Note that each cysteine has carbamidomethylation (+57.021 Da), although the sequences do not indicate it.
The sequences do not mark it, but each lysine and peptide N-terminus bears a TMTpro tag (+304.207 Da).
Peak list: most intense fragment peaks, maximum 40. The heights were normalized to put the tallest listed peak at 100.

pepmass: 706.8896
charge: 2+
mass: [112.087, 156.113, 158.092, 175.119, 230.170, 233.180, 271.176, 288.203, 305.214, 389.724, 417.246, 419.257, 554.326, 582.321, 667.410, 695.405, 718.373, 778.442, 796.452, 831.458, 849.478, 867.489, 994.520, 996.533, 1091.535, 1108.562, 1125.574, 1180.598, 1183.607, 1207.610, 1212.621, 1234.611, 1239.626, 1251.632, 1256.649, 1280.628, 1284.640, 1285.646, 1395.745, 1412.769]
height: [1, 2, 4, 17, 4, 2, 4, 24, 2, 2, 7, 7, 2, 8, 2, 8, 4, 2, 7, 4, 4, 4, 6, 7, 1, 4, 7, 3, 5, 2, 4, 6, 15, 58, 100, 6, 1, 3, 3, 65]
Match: NYITAEELR
Probability correct: 0.99
Not ruled out: -
Theoretical neutral mass: 1411.7632 Da
Mass error: +1.0 ppm
Share of listed intensity explained: 47%
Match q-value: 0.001
Protein match: Alpha-actinin-4 (ACTN4, A0A9F5IVS1)
Species: Python bivittatus
Measured neutral mass: 1411.765 Da
Residues whose order the peaks leave open: none
Peak labels: 112.087 -> Imm-R-NH3, 158.092 -> y1-NH3, 175.119 -> y1, 271.176 -> y2-NH3, 288.203 -> y2, 305.214 -> intact tag, 417.246 -> y3, 419.257 -> b1, 554.326 -> a2, 582.321 -> b2, 667.410 -> a3, 695.405 -> b3, 718.373 -> y6, 778.442 -> b4-H2O, 796.452 -> b4, 831.458 -> y7, 849.478 -> b5-H2O, 867.489 -> b5, 994.520 -> y8, 996.533 -> b6, 1125.574 -> b7, 1412.769 -> parent

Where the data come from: The sample originates from Python bivittatus. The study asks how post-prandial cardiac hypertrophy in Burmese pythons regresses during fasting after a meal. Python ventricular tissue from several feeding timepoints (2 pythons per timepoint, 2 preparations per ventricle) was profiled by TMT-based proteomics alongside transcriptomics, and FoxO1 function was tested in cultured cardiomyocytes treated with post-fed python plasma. Sample conditions: material: heart ventricle tissue; mixed: pooled feeding timepoints (TMT multiplex). Digestion protease: trypsin. Note that the instrument was Q Exactive HF-X. The peak lists were processed by MaxQuant, which moves fragments of known charge to their 1+ m/z.